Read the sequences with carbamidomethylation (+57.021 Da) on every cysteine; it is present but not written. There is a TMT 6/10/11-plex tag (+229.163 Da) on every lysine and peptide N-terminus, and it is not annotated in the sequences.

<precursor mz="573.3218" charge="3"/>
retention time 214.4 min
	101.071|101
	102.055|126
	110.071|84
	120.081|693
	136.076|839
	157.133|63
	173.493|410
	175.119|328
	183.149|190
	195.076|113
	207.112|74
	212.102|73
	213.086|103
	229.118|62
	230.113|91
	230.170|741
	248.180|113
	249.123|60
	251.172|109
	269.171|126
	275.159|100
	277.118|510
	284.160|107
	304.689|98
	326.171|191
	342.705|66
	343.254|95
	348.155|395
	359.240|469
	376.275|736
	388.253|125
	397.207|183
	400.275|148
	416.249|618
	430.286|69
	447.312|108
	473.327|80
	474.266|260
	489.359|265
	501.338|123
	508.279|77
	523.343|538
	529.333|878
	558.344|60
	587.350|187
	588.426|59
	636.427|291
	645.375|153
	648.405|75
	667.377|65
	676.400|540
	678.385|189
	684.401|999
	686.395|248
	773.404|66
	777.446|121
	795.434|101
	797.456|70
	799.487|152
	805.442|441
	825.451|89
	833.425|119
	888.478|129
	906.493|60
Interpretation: WIFETQPLDAIR
Estimated confidence: very strong
Formula: C78[13C]4H125N18[15N]O21; Theoretical neutral mass: 1716.9402 Da; Precursor error: +2.0 ppm; Share of listed intensity explained: 56%; Backbone bonds with an ion: 10 of 11; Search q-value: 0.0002; Neutral mass: 1716.944 Da
Peak assignments:
101.071,immonium Q
102.055,immonium E
120.081,immonium F
175.119,y_1+
212.102,internal-TQ-H2O
229.118,internal-LD
230.113,internal-TQ
230.170,cleaved tag
249.123,internal-FE-CO
277.118,internal-FE
326.171,internal-PLD
342.705,y_6++
359.240,y_3+
388.253,a_1+
397.207,internal-PLDA
416.249,b_1+
474.266,y_4+
501.338,a_2+
529.333,b_2+
587.350,y_5+
648.405,a_3+
667.377,y_6-NH3+
676.400,b_3+
684.401,y_6+
777.446,a_4+
795.434,y_7-NH3+
805.442,b_4+
888.478,b_5-H2O+
906.493,b_5+

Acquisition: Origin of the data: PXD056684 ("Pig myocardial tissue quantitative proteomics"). The sample was obtained from Sus scrofa domesticus. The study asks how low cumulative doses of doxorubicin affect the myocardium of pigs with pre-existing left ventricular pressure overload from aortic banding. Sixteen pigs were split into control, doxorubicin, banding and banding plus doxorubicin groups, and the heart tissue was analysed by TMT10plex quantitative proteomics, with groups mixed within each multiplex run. Experimental condition: strain: Large White; material: myocardial tissue. Digestion of the proteins employed trypsin. Acquisition: HCD on Orbitrap Fusion.